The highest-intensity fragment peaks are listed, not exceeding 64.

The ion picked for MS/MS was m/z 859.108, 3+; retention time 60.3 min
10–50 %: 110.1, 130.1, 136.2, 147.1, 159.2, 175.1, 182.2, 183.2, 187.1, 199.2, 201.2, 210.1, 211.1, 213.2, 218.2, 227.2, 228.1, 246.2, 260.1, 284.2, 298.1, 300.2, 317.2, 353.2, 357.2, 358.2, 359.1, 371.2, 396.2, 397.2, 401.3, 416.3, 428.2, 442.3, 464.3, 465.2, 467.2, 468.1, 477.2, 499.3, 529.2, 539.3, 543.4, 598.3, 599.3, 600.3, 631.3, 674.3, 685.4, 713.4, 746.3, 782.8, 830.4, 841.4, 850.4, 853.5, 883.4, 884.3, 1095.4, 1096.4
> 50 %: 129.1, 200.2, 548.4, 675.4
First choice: QVEGALEGVKPDASVPDHDTELLR
Conf.: firm
Modifications: none
Explained intensity: 34%
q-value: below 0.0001
Stretches of unproven order: Q1-V2, G4-L6, E7-K10, P11-V15, P16-H18, T20-E21
Matched peaks: 175.1 (y1+); 401.3 (y3+); 631.3 (y5+); 746.3 (y6+); 1095.4 (y9+); 548.4 (y9++); 782.8 (y14++); 228.1 (b2+); 357.2 (b3+); 598.3 (b6+); 210.1 (b2-H2O+); 211.1 (b2-NH3+); 396.2 (b4-H2O+); 467.2 (b5-H2O+); 468.1 (b5-NH3+); 200.2 (a2+); 442.3 (y7++ or b9++); 883.4 (y7+ or b9+); 110.1 (immonium H); 1096.4 (y9+ iso1)

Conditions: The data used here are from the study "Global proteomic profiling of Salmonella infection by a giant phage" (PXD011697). The sample was prepared from Salmonella phage SPN3US. The sample: material: cells; medium: M9CA medium with glucose. The protease used was trypsin. Instrument for these spectra: Orbitrap Fusion Lumos. Fragment masses are of low resolution, good to about 0.5 m/z.